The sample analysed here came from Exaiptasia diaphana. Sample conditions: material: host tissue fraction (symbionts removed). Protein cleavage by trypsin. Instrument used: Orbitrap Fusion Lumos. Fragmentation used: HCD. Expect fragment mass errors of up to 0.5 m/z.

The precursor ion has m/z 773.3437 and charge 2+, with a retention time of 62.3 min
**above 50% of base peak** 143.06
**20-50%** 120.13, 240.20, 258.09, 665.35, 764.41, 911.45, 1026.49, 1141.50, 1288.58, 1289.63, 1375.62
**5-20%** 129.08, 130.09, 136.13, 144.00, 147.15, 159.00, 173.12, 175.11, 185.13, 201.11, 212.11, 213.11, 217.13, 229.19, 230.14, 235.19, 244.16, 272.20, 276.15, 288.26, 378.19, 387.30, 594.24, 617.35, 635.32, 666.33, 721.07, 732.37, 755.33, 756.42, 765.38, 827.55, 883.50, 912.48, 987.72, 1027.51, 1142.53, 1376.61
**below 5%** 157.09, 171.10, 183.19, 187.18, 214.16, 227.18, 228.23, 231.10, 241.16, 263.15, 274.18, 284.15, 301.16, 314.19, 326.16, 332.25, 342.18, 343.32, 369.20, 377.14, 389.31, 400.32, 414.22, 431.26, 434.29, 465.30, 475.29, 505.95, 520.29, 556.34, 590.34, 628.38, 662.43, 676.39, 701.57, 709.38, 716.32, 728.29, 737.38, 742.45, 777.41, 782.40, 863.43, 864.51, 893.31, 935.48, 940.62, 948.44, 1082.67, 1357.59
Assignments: a1+ at 143.06, y10+ at 1288.58, y5+ at 665.35, y9+ at 1141.50, y11+ at 1375.62, y7+ at 911.45, b2+ at 258.09, b2-H2O+ at 240.20, y8+ at 1026.49, Imm-F at 120.13, y10+ M+1 at 1289.63, y11+ M+1 at 1376.61, a2+ at 230.14, b5+ at 635.32, y9+ M+1 at 1142.53, y4+ at 594.24, y7+ M+1 at 912.48, y1+ at 175.11, y8+ M+1 at 1027.51, b3-H2O+ at 387.30, y5+ M+1 at 666.33, b5-H2O+ at 617.35, y3+ at 434.29, b6+ at 782.40, y2+ at 274.18, y11-H2O+ at 1357.59, b1+ at 171.10, b7-H2O+ at 863.43, b4+ at 520.29
Possible identities:
  (+57.02)-ISFDDFVAC(+57.02)C(+57.02)VR	moderate
Neutral mass: 1544.673 Da